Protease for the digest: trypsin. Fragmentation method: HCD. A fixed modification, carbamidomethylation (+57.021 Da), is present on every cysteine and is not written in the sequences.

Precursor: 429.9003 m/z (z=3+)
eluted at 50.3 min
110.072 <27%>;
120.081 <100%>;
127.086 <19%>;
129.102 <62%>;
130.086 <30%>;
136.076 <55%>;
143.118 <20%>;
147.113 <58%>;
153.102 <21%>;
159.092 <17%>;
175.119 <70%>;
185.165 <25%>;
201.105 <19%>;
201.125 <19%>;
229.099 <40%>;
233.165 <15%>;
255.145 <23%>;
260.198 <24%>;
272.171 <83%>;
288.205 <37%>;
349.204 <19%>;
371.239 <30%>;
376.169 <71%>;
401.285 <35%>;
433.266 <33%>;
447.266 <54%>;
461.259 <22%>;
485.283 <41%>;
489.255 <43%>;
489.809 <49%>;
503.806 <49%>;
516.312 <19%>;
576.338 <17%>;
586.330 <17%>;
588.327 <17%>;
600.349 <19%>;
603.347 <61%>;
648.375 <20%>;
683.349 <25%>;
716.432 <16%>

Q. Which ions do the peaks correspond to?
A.
175.12 y(1)
272.17 y(2)
371.24 y(3)
485.28 y(4)
586.33 y(5)
229.10 b(2)
376.17 b(3)
489.26 b(4)
588.33 b(5)
255.15 y(2)-NH3
683.35 y(6)-NH3
201.11 a(2)
461.26 a(4)
120.08 imm F

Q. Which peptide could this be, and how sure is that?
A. PMFIVNTNVPR (confident, 99%)

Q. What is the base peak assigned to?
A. Peak m/z 120.081 -> imm F: the immonium ion of phenylalanine.

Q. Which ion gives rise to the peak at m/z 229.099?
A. The peak at m/z 229.099 is b(2): the first 2 residues (PM), charge 1+.